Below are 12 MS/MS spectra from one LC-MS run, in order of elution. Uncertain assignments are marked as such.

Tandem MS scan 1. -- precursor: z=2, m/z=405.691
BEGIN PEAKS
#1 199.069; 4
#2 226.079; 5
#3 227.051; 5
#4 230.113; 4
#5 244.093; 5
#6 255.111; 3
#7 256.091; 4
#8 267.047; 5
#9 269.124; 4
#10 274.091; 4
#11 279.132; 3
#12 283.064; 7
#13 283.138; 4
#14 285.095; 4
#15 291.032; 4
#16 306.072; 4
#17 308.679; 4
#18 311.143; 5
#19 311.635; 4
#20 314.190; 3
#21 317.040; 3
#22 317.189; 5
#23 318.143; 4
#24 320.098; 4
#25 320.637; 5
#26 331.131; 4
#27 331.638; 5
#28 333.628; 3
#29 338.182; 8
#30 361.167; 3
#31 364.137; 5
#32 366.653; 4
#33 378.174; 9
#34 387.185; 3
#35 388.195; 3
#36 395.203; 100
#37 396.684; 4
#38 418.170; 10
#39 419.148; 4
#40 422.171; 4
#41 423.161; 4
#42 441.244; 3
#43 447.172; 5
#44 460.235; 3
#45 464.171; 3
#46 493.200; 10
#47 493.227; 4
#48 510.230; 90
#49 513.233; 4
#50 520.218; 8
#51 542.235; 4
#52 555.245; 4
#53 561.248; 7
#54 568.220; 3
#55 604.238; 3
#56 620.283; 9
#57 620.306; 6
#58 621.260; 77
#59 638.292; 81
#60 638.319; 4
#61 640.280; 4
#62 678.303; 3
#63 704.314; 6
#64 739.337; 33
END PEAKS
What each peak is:
338.182 y2 +YR
395.203 y3 +G
510.230 y4 +D
638.292 y5 +Q
739.337 y6 +T
378.174 y3-NH3
493.200 y4-NH3
620.283 y5-H2O
621.260 y5-NH3
361.167 y6-H2O 2+
283.138 b3-H2O
396.684 precursor-H2O 2+
230.113 TQ internal
244.093 QD internal
Candidate: ATQDGYR, very strong, 99%
Modifications: none
Elemental formula: C33H51N11O13
Explained intensity: 67%
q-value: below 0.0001
From protein: ATP synthase protein I (CCNA_00374, A0A0H3C5Q8)
Protein's organism: Caulobacter vibrioides

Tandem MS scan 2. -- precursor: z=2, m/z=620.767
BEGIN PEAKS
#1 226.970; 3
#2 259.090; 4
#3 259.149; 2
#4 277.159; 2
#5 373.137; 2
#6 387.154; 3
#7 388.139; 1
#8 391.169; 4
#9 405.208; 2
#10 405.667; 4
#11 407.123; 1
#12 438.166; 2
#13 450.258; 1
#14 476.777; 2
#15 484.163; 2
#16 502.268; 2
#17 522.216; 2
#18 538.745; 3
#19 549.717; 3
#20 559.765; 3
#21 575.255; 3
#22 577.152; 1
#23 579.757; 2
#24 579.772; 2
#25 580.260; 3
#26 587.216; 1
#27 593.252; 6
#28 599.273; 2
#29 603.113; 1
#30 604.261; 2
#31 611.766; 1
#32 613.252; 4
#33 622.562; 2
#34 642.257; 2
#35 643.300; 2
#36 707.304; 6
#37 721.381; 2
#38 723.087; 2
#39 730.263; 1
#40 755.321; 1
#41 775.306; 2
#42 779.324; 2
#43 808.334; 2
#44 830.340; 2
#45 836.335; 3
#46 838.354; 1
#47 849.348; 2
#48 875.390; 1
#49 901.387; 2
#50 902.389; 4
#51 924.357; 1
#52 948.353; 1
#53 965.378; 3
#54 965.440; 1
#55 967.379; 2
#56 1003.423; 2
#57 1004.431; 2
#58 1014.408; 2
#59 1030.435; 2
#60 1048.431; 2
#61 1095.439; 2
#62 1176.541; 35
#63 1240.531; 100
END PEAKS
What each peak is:
779.324 y6
391.169 b3 +RSM(+15.99)
593.252 b5 +AM
707.304 b6 +N
836.335 b7 +E
965.378 b8 +E
643.300 b6-CH4SO
901.387 b8-CH4SO
948.353 b8-NH3
611.766 precursor-H2O 2+
1240.531 precursor
Candidate: RSM(+15.99)AMNEEEK, strong, 90%
Modifications: oxidation on M3
Elemental formula: C47H81N15O20S2
Explained intensity: 48%
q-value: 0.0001
From protein: ATP-dependent zinc metalloprotease FtsH (ftsH, B8H444)
Protein's organism: Caulobacter vibrioides

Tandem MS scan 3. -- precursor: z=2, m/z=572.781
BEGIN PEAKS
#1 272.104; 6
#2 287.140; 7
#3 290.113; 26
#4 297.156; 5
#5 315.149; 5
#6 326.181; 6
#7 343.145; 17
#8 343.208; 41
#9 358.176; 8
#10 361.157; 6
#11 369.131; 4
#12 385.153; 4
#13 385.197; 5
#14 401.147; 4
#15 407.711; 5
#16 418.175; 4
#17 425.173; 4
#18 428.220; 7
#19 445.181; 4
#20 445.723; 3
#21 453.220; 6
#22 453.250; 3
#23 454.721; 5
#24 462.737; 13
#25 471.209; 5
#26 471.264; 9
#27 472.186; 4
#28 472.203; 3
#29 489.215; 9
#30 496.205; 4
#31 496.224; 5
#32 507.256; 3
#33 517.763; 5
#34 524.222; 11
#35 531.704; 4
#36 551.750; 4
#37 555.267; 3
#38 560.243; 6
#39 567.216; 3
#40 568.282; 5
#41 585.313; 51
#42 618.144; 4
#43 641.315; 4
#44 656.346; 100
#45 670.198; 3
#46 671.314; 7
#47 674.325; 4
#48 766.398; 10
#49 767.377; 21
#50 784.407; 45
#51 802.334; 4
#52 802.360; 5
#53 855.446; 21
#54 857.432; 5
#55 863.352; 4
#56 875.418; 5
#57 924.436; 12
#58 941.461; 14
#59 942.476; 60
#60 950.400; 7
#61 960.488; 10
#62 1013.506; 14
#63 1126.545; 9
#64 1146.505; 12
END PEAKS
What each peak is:
343.208 y3 +PAR
471.264 y4 +Q
585.313 y5 +N
656.346 y6 +A
784.407 y7 +Q
855.446 y8 +A
428.220 y8 2+
942.476 y9 +S
1013.506 y10 +A
507.256 y10 2+
290.113 b3 +MAS
361.157 b4 +A
489.215 b5 +Q
560.243 b6 +A
802.360 b8 +NQ
326.181 y3-NH3
568.282 y5-NH3
767.377 y7-NH3
462.737 y9-H2O 2+
272.104 b3-H2O
343.145 b4-H2O
471.209 b5-H2O
472.186 b5-NH3
297.156 QPA internal
Candidate: MASAQANQPAR, very strong, 99%
Modifications: none
Elemental formula: C45H77N17O16S
Explained intensity: 68%
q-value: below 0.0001
From protein: Uncharacterized protein (CCNA_02295, A0A0H3C8Q2)
Protein's organism: Caulobacter vibrioides

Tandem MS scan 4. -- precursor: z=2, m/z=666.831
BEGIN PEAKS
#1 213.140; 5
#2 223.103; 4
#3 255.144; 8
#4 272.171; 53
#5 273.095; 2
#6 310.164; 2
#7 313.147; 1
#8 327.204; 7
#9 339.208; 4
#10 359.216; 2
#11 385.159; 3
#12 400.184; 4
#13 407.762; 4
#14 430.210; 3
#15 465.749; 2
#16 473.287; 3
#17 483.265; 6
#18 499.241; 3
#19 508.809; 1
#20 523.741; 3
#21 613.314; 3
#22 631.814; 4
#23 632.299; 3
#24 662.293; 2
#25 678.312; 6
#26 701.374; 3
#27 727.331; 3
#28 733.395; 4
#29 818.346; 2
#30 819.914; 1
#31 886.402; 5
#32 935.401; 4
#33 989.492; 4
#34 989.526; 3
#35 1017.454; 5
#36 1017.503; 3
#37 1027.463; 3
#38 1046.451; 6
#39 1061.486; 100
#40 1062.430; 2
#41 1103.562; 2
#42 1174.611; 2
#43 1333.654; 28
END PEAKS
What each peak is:
272.171 y2 +PR
701.374 y6
1103.562 y10
632.299 b6
1061.486 b10
255.144 y2-NH3
613.314 y5-NH3
400.184 y7-NH3 2+
886.402 y8-NH3
313.147 b3-H2O
499.241 b5-H2O
430.210 DASR internal
Candidate: TQTVSDASRDPR, strong, 90%
Modifications: none
Elemental formula: C52H89N19O22
Explained intensity: 59%
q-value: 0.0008
From protein: Transporter, major facilitator superfamily SucD (CCNA_01191, A0A0H3C8V4)
Protein's organism: Caulobacter vibrioides

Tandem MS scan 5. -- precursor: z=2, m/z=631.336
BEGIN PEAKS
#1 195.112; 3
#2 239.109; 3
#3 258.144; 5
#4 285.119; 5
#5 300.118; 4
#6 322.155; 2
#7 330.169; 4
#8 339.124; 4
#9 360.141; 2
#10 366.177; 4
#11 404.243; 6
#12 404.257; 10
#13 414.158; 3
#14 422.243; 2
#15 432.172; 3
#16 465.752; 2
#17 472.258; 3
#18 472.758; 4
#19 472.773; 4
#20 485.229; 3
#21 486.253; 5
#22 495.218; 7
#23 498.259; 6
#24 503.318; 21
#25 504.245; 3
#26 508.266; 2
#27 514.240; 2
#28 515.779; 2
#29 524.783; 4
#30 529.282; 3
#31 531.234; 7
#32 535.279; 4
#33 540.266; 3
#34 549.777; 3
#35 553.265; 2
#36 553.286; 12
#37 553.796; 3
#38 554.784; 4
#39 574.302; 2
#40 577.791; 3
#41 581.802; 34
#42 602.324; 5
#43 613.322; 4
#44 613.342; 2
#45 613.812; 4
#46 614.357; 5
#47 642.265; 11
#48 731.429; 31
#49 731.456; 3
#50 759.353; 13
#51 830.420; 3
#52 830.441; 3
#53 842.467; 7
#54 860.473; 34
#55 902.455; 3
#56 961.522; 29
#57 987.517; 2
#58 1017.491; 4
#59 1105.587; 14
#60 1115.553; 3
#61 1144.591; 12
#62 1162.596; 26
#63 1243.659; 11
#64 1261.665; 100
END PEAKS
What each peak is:
404.257 y3 +KEK
503.318 y4 +V
731.429 y6 +VE
860.473 y7 +E
961.522 y8 +T
524.783 y9 2+ +S
1105.587 y10 +G
553.286 y10 2+
1162.596 y11 +G
581.802 y11 2+
531.234 b6
759.353 b8 +VE
1115.553 b11 +VKE
258.144 y2-H2O
614.357 y5-H2O
842.467 y7-H2O
472.258 y8-H2O 2+
472.758 y8-NH3 2+
515.779 y9-H2O 2+
1144.591 y11-H2O
549.777 b11-NH3 2+
1261.665 precursor
330.169 TEV internal
486.253 EVKE internal
Candidate: VGGSTEVEVKEK, very strong, 99%
Modifications: none
Elemental formula: C53H92N14O21
Explained intensity: 72%
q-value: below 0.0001
From protein: Chaperonin GroEL (groEL, B8H163)
Protein's organism: Caulobacter vibrioides

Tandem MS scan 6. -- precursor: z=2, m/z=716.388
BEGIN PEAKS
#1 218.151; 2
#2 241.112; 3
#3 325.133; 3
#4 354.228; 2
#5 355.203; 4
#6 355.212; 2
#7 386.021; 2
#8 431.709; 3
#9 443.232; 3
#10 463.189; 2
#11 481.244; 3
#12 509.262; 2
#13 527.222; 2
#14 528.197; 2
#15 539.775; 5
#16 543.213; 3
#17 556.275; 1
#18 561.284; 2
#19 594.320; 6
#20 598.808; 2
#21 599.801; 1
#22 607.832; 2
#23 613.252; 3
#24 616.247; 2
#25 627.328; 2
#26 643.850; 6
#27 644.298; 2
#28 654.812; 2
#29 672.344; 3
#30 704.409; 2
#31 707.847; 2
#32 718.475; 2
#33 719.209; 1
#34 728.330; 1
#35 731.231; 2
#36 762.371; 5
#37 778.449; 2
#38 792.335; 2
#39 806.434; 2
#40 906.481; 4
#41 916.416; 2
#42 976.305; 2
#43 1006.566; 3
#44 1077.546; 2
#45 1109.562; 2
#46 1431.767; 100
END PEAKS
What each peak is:
218.151 y2 +AK
355.212 y3 +H
1006.566 y10
598.808 b12-H2O 2+
1431.767 precursor
Candidate: RPGDAPVLVGDHAK, weak, 60%; else other, weak, 40%

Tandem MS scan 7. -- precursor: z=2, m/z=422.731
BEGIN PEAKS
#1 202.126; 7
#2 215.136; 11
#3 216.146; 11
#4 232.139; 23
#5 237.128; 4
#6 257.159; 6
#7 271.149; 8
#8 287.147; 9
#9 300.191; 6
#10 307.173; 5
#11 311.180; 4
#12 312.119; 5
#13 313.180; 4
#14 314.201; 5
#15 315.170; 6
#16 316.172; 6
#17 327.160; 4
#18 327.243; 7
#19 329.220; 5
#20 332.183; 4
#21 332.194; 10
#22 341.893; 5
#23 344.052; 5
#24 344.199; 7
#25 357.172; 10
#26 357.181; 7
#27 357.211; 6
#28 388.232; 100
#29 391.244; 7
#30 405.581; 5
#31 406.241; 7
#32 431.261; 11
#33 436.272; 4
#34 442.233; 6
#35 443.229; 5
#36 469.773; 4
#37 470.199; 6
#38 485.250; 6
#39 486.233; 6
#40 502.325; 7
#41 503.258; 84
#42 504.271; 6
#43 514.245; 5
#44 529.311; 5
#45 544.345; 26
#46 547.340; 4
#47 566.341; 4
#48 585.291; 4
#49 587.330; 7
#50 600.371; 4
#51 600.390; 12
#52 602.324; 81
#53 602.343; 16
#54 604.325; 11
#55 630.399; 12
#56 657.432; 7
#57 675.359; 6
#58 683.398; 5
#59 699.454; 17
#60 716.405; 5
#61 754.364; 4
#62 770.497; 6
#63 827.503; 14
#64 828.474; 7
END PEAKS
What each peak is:
232.139 y2 +GR
388.232 y4 +GV
503.258 y5 +D
602.324 y6 +V
514.245 b5
485.250 y5-H2O
486.233 y5-NH3
585.291 y6-NH3
215.136 a2
Candidate: ELVDGVGR, very strong, 99%
Modifications: none
Elemental formula: C35H61N11O13
Explained intensity: 45%
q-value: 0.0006
From protein: UDP-glucose 4-epimerase (CCNA_02466, A0A0H3CAI7)
Protein's organism: Caulobacter vibrioides
Probable co-eluting peptide: NALLVQGK, charge 2, m/z 421.76; its peaks: y3 332.194, y4 431.261, y5 544.345, y6 657.432

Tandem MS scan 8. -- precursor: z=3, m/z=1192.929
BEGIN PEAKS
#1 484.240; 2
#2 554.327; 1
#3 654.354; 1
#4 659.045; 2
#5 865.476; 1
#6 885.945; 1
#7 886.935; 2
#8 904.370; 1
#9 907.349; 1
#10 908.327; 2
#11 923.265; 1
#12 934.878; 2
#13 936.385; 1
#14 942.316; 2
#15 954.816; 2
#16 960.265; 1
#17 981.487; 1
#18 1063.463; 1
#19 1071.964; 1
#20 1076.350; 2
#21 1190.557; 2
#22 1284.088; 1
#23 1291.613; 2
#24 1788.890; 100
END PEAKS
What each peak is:
1788.890 b17
885.945 b17-H2O 2+
Candidate: LADLFLDTTPYGAHTTASDALWMAVPVLTWSGR, weak, 60%; else other, weak, 40%

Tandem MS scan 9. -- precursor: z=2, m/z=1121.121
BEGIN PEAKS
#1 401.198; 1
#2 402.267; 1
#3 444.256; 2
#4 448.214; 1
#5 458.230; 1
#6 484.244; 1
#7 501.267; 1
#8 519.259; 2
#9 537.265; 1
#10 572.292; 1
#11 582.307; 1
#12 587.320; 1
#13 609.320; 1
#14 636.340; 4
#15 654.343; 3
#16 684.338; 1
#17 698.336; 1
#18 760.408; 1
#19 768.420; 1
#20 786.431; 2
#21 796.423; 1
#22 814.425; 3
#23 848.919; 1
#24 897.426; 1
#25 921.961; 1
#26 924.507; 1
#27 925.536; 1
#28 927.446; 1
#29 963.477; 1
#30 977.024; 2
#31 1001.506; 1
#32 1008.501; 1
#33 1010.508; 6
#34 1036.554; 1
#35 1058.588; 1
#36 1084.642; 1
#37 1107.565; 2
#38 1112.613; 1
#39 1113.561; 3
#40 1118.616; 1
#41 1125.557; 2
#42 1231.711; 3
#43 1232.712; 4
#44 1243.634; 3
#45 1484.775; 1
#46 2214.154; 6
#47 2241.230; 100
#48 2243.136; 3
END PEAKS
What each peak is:
402.267 y4
1231.711 y13
654.343 b7
1010.508 b10 +IQD
1107.565 b11 +P
977.024 b20 2+
537.265 b6-H2O
1232.712 y13 iso1
Candidate: LGPDATVIQDPPLGTGHAVLAAK, weak, 60%; else other, weak, 40%

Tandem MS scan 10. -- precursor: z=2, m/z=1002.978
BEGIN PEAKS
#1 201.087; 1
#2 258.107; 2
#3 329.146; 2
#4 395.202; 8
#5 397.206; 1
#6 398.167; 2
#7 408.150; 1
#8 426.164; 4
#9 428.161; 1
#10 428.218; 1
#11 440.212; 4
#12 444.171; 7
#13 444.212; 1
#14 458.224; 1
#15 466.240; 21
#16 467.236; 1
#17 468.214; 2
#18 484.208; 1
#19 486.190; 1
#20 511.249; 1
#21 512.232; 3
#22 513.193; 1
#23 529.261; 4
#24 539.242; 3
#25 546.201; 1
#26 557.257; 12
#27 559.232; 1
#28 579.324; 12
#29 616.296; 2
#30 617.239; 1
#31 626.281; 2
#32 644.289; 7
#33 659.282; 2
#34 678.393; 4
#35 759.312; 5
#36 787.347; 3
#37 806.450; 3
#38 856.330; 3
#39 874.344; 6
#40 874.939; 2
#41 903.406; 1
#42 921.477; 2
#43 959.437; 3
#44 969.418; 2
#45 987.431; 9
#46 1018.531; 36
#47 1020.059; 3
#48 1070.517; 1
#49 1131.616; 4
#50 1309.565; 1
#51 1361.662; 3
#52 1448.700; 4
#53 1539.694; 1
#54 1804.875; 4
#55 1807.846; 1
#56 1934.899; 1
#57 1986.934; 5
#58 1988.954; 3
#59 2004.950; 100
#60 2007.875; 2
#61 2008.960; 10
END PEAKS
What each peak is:
395.202 y3 +GYR
466.240 y4 +A
579.324 y5 +I
678.393 y6 +V
806.450 y7 +Q
921.477 y8 +D
1018.531 y9 +P
1131.616 y10 +L
1361.662 y12 +DD
1448.700 y13 +S
1804.875 y17
201.087 b2 +AE
258.107 b3 +G
329.146 b4 +A
444.171 b5 +D
557.257 b6 +L
644.289 b7 +S
759.312 b8 +D
874.344 b9 +D
987.431 b10 +L
426.164 b5-H2O
539.242 b6-H2O
626.281 b7-H2O
856.330 b9-H2O
969.418 b10-H2O
1309.565 b13-H2O
529.261 a6
616.296 a7
959.437 a10
2004.950 precursor
440.212 PDQV internal
Candidate: AEGADLSDDLPDQVIAGYR, very strong, 99%
Modifications: none
Elemental formula: C85H133N23O33
Explained intensity: 82%
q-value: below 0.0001
From protein: 2-dehydropantoate 2-reductase (CC_0261, Q9ABG6)
Protein's organism: Caulobacter vibrioides

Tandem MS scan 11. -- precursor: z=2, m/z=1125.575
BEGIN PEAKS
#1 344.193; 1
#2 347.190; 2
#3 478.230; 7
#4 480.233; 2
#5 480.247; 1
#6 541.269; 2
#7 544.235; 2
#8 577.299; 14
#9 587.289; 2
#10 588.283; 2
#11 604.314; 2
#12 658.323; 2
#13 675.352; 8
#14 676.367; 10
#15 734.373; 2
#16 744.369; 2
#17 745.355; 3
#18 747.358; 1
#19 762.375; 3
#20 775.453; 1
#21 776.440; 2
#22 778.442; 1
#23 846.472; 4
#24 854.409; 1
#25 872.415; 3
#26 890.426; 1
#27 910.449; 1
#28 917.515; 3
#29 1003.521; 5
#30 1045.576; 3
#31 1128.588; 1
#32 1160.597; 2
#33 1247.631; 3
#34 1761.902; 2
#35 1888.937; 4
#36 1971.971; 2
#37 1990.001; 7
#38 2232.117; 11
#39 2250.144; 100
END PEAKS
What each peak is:
347.190 y3 +EAK
478.230 y4 +M
577.299 y5 +V
676.367 y6 +V
775.453 y7 +V
846.472 y8 +A
917.515 y9 +A
1045.576 y11 +GA
1160.597 y12 +D
1247.631 y13 +S
1888.937 y20
1990.001 y21 +T
604.314 b6
675.352 b7 +A
762.375 b8 +S
890.426 b9 +Q
1003.521 b10 +L
1971.971 y21-H2O
344.193 b3-H2O
587.289 b6-NH3
658.323 b7-NH3
744.369 b8-H2O
745.355 b8-NH3
872.415 b9-H2O
2250.144 precursor
Candidate: FITAGNASQLSDGAAAVVVMEAK, very strong, 99%
Modifications: none
Elemental formula: C97H160N26O33S
Explained intensity: 86%
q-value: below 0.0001
From protein: acetyl-CoA C-acyltransferase (CCNA_03575, A0A0H3CFB3)
Protein's organism: Caulobacter vibrioides

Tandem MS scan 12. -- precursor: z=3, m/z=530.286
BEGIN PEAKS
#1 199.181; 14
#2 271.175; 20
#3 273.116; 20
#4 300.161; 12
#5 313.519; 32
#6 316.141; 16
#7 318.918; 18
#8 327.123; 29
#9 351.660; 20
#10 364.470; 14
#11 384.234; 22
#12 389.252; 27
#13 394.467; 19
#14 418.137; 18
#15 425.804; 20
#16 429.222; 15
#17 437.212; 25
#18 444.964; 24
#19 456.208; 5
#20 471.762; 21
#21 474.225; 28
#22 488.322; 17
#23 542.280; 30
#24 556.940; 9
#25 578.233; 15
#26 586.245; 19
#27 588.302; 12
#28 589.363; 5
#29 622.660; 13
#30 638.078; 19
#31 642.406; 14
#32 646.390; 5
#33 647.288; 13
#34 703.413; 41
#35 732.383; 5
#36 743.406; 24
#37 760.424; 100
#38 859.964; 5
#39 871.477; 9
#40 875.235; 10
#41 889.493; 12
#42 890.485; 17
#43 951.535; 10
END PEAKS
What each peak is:
389.252 y3 +LTR
488.322 y4 +V
589.363 y5 +T
646.390 y6 +G
703.413 y7 +G
760.424 y8 +G
474.225 b5
743.406 y8-NH3
871.477 y9-H2O
456.208 b5-H2O
Candidate: SALSDLLEGGGTVLTR, strong, 90%
Modifications: none
Elemental formula: C67H117N19O25
Explained intensity: 32%
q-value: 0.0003
From protein: ABC membrane transporter, periplasmic component (CCNA_02405, A0A0H3C9P7)
Protein's organism: Caulobacter vibrioides

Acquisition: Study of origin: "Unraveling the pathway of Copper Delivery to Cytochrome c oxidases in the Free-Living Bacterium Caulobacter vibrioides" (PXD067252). This one is from Caulobacter vibrioides NA1000. Conditions of this sample: strain: NA1000; material: whole cells. Proteolysis was carried out with trypsin. Spectrometer: timsTOF Pro.